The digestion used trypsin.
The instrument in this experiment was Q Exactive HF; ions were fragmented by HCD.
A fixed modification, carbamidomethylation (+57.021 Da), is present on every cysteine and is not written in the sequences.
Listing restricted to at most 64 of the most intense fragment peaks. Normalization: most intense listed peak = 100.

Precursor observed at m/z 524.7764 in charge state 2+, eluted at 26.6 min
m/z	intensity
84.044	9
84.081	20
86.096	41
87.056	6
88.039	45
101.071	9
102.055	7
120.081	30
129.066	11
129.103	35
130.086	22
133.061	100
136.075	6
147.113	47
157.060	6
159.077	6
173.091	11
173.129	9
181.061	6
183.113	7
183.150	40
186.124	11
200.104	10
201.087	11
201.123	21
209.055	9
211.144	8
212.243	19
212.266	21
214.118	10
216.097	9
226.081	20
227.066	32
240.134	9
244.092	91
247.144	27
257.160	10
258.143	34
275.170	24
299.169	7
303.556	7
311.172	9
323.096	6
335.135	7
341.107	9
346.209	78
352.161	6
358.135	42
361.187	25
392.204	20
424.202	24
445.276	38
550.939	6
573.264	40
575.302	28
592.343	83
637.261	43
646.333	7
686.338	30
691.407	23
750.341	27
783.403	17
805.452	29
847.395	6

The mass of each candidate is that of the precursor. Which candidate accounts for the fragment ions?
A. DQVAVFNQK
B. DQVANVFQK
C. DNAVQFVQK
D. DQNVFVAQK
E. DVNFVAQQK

D
How many b and y ions does each candidate match? 4 for A, 4 for B, 2 for C, 9 for D and 2 for E.

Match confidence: 99%
Labelled peaks: 244.09: b2, 592.34: y5, 346.21: y3, 147.11: y1, 88.04: a1, 358.14: b3, 445.28: y4, 129.10: y1-H2O, 258.14: y2-NH3, 227.07: b2-NH3, 120.08: imm F, 805.45: y7, 247.14: int. VF, 361.19: int. NVF, 275.17: y2, 691.41: y6, 130.09: y1-NH3, 226.08: b2-H2O, 84.08: imm K-NH3, 186.12: int. NV-CO, 200.10: int. AQ, 214.12: int. NV, 257.16: y2-H2O, 101.07: imm Q, 84.04: imm Q-NH3, 341.11: b3-NH3, 216.10: a2, 299.17: int. VAQ, 87.06: imm N